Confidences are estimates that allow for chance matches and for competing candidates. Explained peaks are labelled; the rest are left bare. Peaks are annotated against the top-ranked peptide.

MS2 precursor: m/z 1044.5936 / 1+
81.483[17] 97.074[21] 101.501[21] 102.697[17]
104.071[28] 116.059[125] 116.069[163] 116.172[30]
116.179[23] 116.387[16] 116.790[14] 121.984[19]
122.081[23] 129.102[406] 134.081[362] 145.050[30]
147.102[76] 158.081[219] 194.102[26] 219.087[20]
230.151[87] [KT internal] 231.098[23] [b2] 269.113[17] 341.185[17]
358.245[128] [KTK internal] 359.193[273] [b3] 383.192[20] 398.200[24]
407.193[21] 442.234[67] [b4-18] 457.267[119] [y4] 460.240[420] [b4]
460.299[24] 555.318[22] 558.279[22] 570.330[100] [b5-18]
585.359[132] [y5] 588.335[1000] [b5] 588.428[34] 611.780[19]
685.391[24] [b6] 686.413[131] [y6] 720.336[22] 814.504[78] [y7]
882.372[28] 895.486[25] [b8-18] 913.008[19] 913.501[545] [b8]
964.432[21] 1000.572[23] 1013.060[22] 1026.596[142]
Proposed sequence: TEKTKPEVL (0.99)
Formula: C46H81N11O16 | Monoisotopic mass: 1043.5863 Da | Intensity explained: 59% | Bond coverage: 6 of 8 | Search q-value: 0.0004 | Residues whose order the peaks leave open: T1-E2, E7-V8

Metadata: Species: Homo sapiens. Recorded for this sample: strain: HMy2.C1R transfected with HLA-B*40:02; material: B lymphoblastoid cells; extract: HLA class I-bound peptides (W6/32 immunoaffinity, acid elution). Protease treatment was omitted before the peptides were measured. Instrument: Q Exactive, HCD.